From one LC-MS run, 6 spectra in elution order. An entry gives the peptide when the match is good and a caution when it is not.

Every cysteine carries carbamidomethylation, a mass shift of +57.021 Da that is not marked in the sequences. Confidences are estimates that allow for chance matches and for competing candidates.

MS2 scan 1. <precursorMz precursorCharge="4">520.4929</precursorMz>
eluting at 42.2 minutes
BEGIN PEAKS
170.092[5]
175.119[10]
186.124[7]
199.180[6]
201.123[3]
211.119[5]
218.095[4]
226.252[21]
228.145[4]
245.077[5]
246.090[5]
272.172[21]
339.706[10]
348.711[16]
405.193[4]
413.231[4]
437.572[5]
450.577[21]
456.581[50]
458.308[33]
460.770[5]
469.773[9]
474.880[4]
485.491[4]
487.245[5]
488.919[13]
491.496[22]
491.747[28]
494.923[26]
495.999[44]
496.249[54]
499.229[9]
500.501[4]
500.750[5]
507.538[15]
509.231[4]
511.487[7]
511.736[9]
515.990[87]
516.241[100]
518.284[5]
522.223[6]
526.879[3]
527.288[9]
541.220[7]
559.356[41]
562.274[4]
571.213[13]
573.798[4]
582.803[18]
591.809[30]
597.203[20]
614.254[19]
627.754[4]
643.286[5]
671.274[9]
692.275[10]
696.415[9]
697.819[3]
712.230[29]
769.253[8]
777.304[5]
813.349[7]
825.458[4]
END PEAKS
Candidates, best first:
1. ARS(ph)SDDGKEDIEHTGILR 55%
2. ARSS(ph)DDGKEDIEHTGILR 40%
Observed mass: 2077.942 Da
Ion assignments (top candidate): y1 175.119, y4 458.308, y5 559.356, y6 696.415, y6^2+ 348.711, y7 825.458, y7^2+ 413.231, y8^2+ 469.773, y9^2+ 527.288, y10^2+ 591.809, y11^3+ 437.572, y12^3+ 456.581, y13^3+ 494.923, y15^3+ 562.274, b2 228.145, b5 597.203, b6 712.230, b7 769.253, b10^2+ 571.213, b11^2+ 627.754, b12^2+ 692.275, b13^3+ 507.538, b14^3+ 541.220, y6-H2O^2+ 339.706, y8-H2O^2+ 460.770, y9-H2O^2+ 518.284, y10-H2O^2+ 582.803, b2-NH3 211.119, b5-H3PO4 499.229, b6-H3PO4 614.254, b7-H3PO4 671.274, b10-H3PO4^2+ 522.223, b12-H3PO4^2+ 643.286, precursor-H3PO4^4+ 495.999, precursor-H2O^4+ 515.990, precursor-NH3^4+ 516.241, internal-GK 186.124, internal-ED 245.077, precursor-H3PO4^4+ 13C 496.249

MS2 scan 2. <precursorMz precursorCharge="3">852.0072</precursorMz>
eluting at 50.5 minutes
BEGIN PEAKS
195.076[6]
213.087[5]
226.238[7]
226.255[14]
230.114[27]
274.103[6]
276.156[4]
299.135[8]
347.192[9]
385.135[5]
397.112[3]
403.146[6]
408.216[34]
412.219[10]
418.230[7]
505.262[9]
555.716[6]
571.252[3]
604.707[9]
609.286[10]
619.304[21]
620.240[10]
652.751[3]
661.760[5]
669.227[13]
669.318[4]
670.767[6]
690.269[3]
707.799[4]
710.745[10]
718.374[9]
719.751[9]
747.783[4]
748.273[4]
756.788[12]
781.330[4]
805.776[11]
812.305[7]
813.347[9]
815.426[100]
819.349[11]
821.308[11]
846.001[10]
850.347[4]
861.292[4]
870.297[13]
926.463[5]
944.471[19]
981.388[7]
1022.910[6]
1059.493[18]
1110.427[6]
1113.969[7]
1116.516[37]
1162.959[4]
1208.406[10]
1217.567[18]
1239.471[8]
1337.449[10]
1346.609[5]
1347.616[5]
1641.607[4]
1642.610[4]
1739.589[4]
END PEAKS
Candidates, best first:
1. TQS(ph)IDRS(ph)MEETGDEPVNSAAEK 99%
Modifications: phosphorylation on S3 and phosphorylation on S7; Precursor mass error: +0.7 ppm; Bond coverage: 16 of 21; Observed mass: 2553.000 Da; Order not fixed by the main ion series: T1-Q2, D5-R6, S7-E9, E21-K22
Ion assignments: y2 276.156, y3 347.192, y4 418.230, y5 505.262, y6 619.304, y7 718.374, y8 815.426, y8^2+ 408.216, y9 944.471, y10 1059.493, y11 1116.516, y12 1217.567, y12^2+ 609.286, y13 1346.609, y18^2+ 1022.910, y20^2+ 1162.959, b2 230.114, b3 397.112, b6 781.330, b9 1208.406, b9^2+ 604.707, b10 1337.449, b10^2+ 669.227, b11^2+ 719.751, b13^2+ 805.776, b14 1739.589, b14^2+ 870.297, y9-H2O 926.463, y20-H3PO4^2+ 1113.969, b2-NH3 213.087, b3-H3PO4 299.135, b4-H3PO4 412.219, b7-H3PO4 850.347, b8-H3PO4 981.388, b9-H3PO4 1110.427, b9-H3PO4^2+ 555.716, b10-H3PO4 1239.471, b10-H3PO4^2+ 620.240, b11-H3PO4^2+ 670.767, b11-H2O^2+ 710.745, b13-H3PO4^2+ 756.788, b14-H3PO4 1641.607, b14-H3PO4^2+ 821.308, b14-H2O^2+ 861.292, precursor-H3PO4^3+ 819.349, precursor-H2O^3+ 846.001, internal-TGD 274.103, internal-ETGD 403.146, y13 13C 1347.616, b14-H3PO4 13C 1642.610

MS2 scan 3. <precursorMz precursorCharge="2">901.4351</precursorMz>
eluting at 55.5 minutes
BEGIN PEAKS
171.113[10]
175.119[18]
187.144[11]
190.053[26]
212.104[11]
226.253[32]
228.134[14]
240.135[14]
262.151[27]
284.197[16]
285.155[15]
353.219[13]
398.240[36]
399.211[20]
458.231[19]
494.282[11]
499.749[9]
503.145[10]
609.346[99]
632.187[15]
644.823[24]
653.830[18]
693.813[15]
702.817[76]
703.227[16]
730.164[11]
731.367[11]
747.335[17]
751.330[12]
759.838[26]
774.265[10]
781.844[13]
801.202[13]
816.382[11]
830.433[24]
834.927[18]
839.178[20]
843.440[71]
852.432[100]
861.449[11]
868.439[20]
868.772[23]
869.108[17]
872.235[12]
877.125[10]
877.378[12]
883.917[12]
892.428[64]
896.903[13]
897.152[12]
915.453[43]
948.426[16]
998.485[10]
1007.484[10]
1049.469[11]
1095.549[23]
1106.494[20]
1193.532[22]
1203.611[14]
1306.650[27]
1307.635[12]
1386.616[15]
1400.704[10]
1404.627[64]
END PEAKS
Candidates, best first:
1. LGLNPNSGTGTT(ph)PLHSR 90%
2. LGLNPNSGTGT(ph)TPLHSR 5%
Modifications: phosphorylation on T12; Precursor mass error: +2.0 ppm; Bond coverage: 10 of 16; Observed mass: 1800.856 Da; Order not fixed by the main ion series: L1-G2, P5-S7, G10-T12, P13-L14
Ion assignments (top candidate): y1 175.119, y2 262.151, y3 399.211, y8 948.426, y9 1049.469, y10 1106.494, y13 1404.627, y13^2+ 702.817, y14^2+ 759.838, y15^2+ 816.382, b2 171.113, b3 284.197, b4 398.240, b12 1193.532, y4-H2O 494.282, y13-H3PO4 1306.650, y13-H3PO4^2+ 653.830, y13-H2O^2+ 693.813, y14-NH3^2+ 751.330, b12-H3PO4 1095.549, b14-NH3 1386.616, precursor-H2O^2+ 892.428, internal-NP 212.104, internal-LN 228.134, internal-GLN 285.155

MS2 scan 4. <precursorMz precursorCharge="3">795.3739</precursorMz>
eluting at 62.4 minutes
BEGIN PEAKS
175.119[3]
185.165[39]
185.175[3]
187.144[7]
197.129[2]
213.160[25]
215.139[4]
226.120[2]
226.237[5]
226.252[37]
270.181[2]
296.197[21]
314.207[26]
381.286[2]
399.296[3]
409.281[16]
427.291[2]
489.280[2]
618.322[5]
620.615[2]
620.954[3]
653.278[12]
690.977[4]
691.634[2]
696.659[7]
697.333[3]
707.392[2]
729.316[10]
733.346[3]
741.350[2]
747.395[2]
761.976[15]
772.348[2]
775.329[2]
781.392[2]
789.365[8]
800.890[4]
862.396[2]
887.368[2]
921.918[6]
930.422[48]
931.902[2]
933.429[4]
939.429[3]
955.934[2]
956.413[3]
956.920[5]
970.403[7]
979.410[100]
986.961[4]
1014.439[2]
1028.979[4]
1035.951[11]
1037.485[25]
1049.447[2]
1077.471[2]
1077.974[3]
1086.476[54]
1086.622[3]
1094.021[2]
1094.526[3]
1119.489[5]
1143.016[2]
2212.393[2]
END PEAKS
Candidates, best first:
1. VITLPSTTRES(ph)GEAEDENVTR 60%
2. VITLPST(ph)TRESGEAEDENVTR 15%
3. VITLPSTT(ph)RESGEAEDENVTR 15%
Observed mass: 2383.100 Da
Ion assignments (top candidate): y1 175.119, y4 489.280, y5 618.322, y6 733.346, y7 862.396, y8 933.429, y10 1119.489, y15^2+ 887.368, y17^2+ 979.410, y18^2+ 1035.951, y19^2+ 1086.476, y20^2+ 1143.016, b2 213.160, b3 314.207, b4 427.291, y17-H3PO4^2+ 930.422, y17-H2O^2+ 970.403, y18-H3PO4^2+ 986.961, y19-H3PO4^2+ 1037.485, y19-H2O^2+ 1077.471, y20-H3PO4^2+ 1094.021, b3-H2O 296.197, b4-H2O 409.281, a2 185.165, a4 399.296, precursor-H2O^3+ 789.365, internal-IT-CO 187.144, internal-IT-H2O 197.129, internal-IT 215.139, y19-H2O^2+ 13C 1077.974, y20-H3PO4^2+ 13C 1094.526

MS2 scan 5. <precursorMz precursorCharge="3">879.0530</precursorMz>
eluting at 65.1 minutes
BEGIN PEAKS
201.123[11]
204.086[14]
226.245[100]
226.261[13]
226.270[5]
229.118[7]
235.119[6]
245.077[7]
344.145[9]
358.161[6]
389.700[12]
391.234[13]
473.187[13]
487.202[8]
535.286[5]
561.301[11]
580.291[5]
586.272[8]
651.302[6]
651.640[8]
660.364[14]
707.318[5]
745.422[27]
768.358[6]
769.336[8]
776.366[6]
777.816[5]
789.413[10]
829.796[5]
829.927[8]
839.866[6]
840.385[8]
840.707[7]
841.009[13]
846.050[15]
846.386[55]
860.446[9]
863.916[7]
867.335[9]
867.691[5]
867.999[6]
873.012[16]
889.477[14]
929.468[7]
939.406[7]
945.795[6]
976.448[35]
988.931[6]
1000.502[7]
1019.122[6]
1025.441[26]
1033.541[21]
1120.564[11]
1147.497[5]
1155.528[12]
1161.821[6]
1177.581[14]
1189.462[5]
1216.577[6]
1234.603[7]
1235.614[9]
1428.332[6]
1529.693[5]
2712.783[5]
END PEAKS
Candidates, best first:
1. VEDELPHEDEKTDAS(ph)AEVSELGR 99%
Modifications: phosphorylation on S15; Precursor mass error: +1.4 ppm; Bond coverage: 9 of 22; Observed mass: 2634.137 Da; Order not fixed by the main ion series: V1-E2, P6-D13, A14-S15, S19-R23
Ion assignments: y5 561.301, y6 660.364, y7 789.413, y8 860.446, y18^2+ 1025.441, b2 229.118, b3 344.145, b4 473.187, b5 586.272, b13^2+ 769.336, y9-H3PO4 929.468, y10-H3PO4 1000.502, y12-H3PO4 1216.577, y18-H3PO4^2+ 976.448, b17-H3PO4^2+ 939.406, b18-H3PO4^2+ 988.931, a2 201.123, precursor-H3PO4^3+ 846.386, internal-DEL 358.161, internal-EDEL 487.202

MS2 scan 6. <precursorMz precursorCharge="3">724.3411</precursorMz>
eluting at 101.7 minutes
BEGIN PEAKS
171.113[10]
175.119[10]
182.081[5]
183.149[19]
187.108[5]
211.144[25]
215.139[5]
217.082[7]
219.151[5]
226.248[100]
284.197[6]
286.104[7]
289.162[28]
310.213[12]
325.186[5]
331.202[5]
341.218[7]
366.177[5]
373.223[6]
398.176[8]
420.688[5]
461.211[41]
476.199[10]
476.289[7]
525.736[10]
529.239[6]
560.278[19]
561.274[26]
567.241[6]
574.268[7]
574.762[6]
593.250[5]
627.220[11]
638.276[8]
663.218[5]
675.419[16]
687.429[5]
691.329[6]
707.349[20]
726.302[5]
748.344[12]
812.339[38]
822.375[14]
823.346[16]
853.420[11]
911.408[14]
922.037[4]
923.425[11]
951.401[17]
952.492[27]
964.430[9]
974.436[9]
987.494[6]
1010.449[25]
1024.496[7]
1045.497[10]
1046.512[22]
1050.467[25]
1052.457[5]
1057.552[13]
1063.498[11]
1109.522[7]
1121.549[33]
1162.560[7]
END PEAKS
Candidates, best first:
1. YPQS(ph)APVQVPLVSSAM(ox)MNR 98%
Modifications: phosphorylation on S4 and oxidation on M16; Precursor mass error: +2.9 ppm; Bond coverage: 11 of 18; Observed mass: 2170.001 Da; Order not fixed by the main ion series: Y1-A5, P6-V7, M16-M17
Ion assignments: y1 175.119, y2 289.162, y4 567.241, y5 638.276, y7 812.339, y8 911.408, y9 1024.496, y10 1121.549, y10^2+ 561.274, b5 627.220, b7 823.346, b8 951.401, b9 1050.467, y7-CH4SO 748.344, y10-CH4SO 1057.552, b5-H3PO4 529.239, b8-H3PO4 853.420, b9-H3PO4 952.492, internal-VPL 310.213, internal-PVQ 325.186
Probably mixed in: GILGYTEDDVVSTDFVGDNR [z=3] - b2 171.113, b3 284.197, b4 341.218, y4 461.211, y5 560.278, y6 707.349, y7 822.375, y8 923.425, b9 964.430, b10 1063.498, y10 1109.522, b11 1162.560

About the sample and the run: The sample was obtained from Arabidopsis thaliana. Phosphopeptides enriched by HAMMOC (hydroxy acid-modified metal oxide chromatography); label-free quantification by data-dependent acquisition on a Q Exactive. Sample conditions: strain: Col-0; genotype: wild type; material: root; treatment: abscisic acid (ABA); dose: 50 µM; time: 0 min; extract: phosphopeptide enrichment (HAMMOC). The peptides come from proteins digested with trypsin. The instrument was Q Exactive, and the fragmentation method was HCD.